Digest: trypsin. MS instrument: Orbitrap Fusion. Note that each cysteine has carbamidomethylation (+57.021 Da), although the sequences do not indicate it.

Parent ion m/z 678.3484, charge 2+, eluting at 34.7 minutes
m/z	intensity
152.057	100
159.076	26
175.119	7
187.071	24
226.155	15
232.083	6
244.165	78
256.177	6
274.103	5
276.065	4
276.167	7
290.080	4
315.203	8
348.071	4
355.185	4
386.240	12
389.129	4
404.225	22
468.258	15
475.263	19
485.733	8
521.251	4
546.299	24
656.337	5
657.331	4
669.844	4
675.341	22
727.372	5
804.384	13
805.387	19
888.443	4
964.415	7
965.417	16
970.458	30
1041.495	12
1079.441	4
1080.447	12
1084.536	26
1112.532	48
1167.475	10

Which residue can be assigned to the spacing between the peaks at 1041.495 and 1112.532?
A gap of 71.037 fits alanine (A), residue mass 71.037.

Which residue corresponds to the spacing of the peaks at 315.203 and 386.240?
Taking the difference yields 71.037, in agreement with alanine (A), residue mass 71.037.

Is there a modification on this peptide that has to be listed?
No, none.

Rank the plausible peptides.
RVPDTSAQDAAPK
ID confidence: 99%
Also possible: none in contention

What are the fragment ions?
226.155 = y2-H2O; 244.165 = y2; 256.177 = b2; 315.203 = y3; 355.185 = b7-H2O++; 386.240 = y4; 468.258 = b4; 485.733 = b9++; 521.251 = b10++; 656.337 = b6; 727.372 = b7; 888.443 = y9; 970.458 = b9; 1041.495 = b10; 1084.536 = a11; 1112.532 = b11
Looks chimeric with: DASDCEEAAGATR, 2+, precursor 676.77. Ions: 175.119 = y1; 187.071 = b2; 274.103 = b3; 276.167 = y2; 389.129 = b4; 404.225 = y4; 475.263 = y5; 546.299 = y6; 675.341 = y7; 804.384 = y8; 964.415 = y9; 1079.441 = y10